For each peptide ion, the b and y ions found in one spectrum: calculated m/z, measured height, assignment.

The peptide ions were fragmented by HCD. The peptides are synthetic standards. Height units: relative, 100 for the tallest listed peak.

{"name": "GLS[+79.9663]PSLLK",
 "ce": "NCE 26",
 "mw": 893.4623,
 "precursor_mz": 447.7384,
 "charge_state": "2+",
 "mz": [147.113, 171.113, 260.197, 279.186, 338.111, 373.281, 419.228, 460.313, 557.366, 724.364],
 "intensity": [32, 36, 16, 1, 29, 7, 8, 12, 100, 83],
 "annotation": ["y1", "b2", "y2", "y5++", "b3", "y3", "y7++", "y4", "y5", "y6"]}

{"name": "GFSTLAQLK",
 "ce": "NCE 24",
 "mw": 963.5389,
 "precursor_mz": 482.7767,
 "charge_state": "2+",
 "mz": [147.113, 205.097, 260.197, 286.692, 292.129, 380.732, 388.255, 454.266, 459.293, 506.261, 572.377, 673.424, 760.456],
 "intensity": [5, 31, 6, 2, 9, 5, 6, 1, 37, 2, 32, 29, 100],
 "annotation": ["y1", "b2", "y2", "y5++", "b3", "y7++", "y3", "y8++", "y4", "b5", "y5", "y6", "y7"]}

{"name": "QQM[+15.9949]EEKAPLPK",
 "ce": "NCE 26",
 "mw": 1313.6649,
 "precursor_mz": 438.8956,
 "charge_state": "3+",
 "mz": [147.113, 227.655, 244.166, 257.124, 263.173, 327.221, 357.250, 391.742, 431.192, 454.302, 456.263, 479.719, 525.340, 529.781, 533.202, 536.261, 584.787, 593.810, 653.434, 662.245, 782.477],
 "intensity": [16, 38, 100, 5, 9, 16, 10, 28, 4, 94, 29, 4, 35, 90, 5, 14, 16, 16, 6, 4, 4],
 "annotation": ["y1", "y4++", "y2", "b2", "y5++", "y6++", "y3", "y7++", "b7++", "y4", "y8++", "b8++", "y5", "y9++", "b4", "b9++", "b10++", "y10++", "y6", "b5", "y7"]}

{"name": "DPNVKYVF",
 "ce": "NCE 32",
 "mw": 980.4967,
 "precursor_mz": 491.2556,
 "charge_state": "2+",
 "mz": [166.086, 213.087, 265.155, 327.130, 426.198, 433.742, 554.293, 556.313, 655.381, 717.357, 769.424, 816.425],
 "intensity": [100, 12, 9, 18, 27, 17, 9, 19, 6, 40, 7, 10],
 "annotation": ["y1", "b2", "y2", "b3", "b4", "y7++", "b5", "y4", "y5", "b6", "y6", "b7"]}

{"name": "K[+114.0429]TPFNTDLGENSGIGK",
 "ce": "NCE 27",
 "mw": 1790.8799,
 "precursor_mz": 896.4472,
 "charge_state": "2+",
 "mz": [147.113, 204.134, 317.218, 344.193, 374.240, 461.272, 588.314, 702.357, 704.357, 724.854, 761.379, 775.378, 803.405, 874.463, 918.432, 989.490, 1031.516, 1090.537, 1204.580, 1217.580, 1331.623, 1351.649, 1448.702, 1475.676, 1549.749, 1588.760],
 "intensity": [2, 12, 2, 43, 4, 4, 4, 3, 3, 58, 19, 9, 2, 19, 2, 11, 3, 15, 20, 3, 1, 7, 100, 1, 3, 3],
 "annotation": ["y1", "y2", "y3", "b2", "y4", "y5", "b4", "b5", "y7", "y14++", "y8", "y15++", "b6", "y9", "b7", "y10", "b8", "y11", "y12", "b10", "b11", "y13", "y14", "b13", "y15", "b14"]}

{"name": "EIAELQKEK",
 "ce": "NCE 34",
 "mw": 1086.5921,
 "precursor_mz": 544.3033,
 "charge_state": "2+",
 "mz": [147.113, 243.134, 276.155, 314.171, 323.200, 387.721, 404.250, 423.240, 443.214, 479.782, 532.309, 645.393, 774.436, 812.451, 845.473, 941.494, 958.557],
 "intensity": [13, 24, 10, 13, 3, 4, 28, 27, 4, 8, 22, 49, 29, 1, 100, 2, 2],
 "annotation": ["y1", "b2", "y2", "b3", "y5++", "y6++", "y3", "y7++", "b4", "y8++", "y4", "y5", "y6", "b7", "y7", "b8", "y8"]}

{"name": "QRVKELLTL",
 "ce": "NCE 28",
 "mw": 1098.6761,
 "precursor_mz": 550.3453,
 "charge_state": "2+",
 "mz": [132.102, 233.150, 285.167, 321.190, 346.234, 377.732, 384.235, 434.274, 459.318, 484.798, 512.330, 641.373, 716.455, 754.457, 815.524, 867.541, 968.589],
 "intensity": [7, 99, 10, 2, 9, 16, 6, 62, 2, 76, 14, 22, 2, 42, 2, 100, 4],
 "annotation": ["y1", "y2", "b2", "b5++", "y3", "b6++", "b3", "b7++", "y4", "b8++", "b4", "b5", "y6", "b6", "y7", "b7", "b8"]}

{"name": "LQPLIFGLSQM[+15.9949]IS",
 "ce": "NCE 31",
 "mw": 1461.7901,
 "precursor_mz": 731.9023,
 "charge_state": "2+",
 "mz": [106.050, 219.134, 242.150, 339.203, 366.169, 452.287, 494.228, 565.371, 581.260, 712.439, 751.365, 769.461, 882.545, 898.434, 969.577, 1011.518, 1097.635, 1221.655, 1244.671],
 "intensity": [2, 20, 100, 12, 25, 28, 9, 30, 14, 16, 8, 13, 13, 22, 3, 6, 5, 12, 9],
 "annotation": ["y1", "y2", "b2", "b3", "y3", "b4", "y4", "b5", "y5", "b6", "y7", "b7", "b8", "y8", "b9", "y9", "b10", "y11", "b11"]}

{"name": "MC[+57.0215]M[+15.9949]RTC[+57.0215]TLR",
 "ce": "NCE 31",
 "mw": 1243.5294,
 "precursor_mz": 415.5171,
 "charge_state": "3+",
 "mz": [175.119, 288.203, 292.078, 389.251, 403.719, 477.236, 549.281, 557.252, 650.329],
 "intensity": [43, 10, 10, 14, 19, 48, 14, 100, 19],
 "annotation": ["y1", "y2", "b2", "y3", "y6++", "y7++", "y4", "y8++", "y5"]}

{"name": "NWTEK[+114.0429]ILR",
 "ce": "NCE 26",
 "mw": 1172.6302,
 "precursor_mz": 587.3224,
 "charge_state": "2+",
 "mz": [175.119, 288.203, 301.130, 401.287, 402.177, 437.261, 530.301, 643.425, 772.468, 873.515, 886.442, 999.526, 1059.595],
 "intensity": [11, 8, 30, 7, 5, 6, 23, 12, 23, 100, 2, 3, 2],
 "annotation": ["y1", "y2", "b2", "y3", "b3", "y6++", "y7++", "y4", "y5", "y6", "b6", "b7", "y7"]}

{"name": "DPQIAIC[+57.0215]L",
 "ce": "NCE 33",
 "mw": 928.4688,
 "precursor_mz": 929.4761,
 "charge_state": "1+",
 "mz": [213.087, 292.133, 341.146, 405.217, 454.230, 525.267, 638.351, 798.381],
 "intensity": [5, 25, 70, 4, 57, 100, 16, 2],
 "annotation": ["b2", "y2", "b3", "y3", "b4", "b5", "b6", "b7"]}

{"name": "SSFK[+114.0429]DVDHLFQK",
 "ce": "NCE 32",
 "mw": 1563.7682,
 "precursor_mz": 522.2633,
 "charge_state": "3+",
 "mz": [147.113, 175.071, 275.171, 336.695, 394.208, 422.240, 443.743, 501.256, 515.733, 535.324, 564.278, 572.275, 622.325, 672.383, 695.859, 739.375, 787.410, 886.478, 1001.505],
 "intensity": [61, 73, 22, 47, 17, 62, 26, 62, 9, 45, 9, 8, 89, 40, 100, 32, 48, 27, 65],
 "annotation": ["y1", "b2", "y2", "y5++", "y6++", "y3", "y7++", "y8++", "b8++", "y4", "b4", "b9++", "y9++", "y5", "y10++", "y11++", "y6", "y7", "y8"]}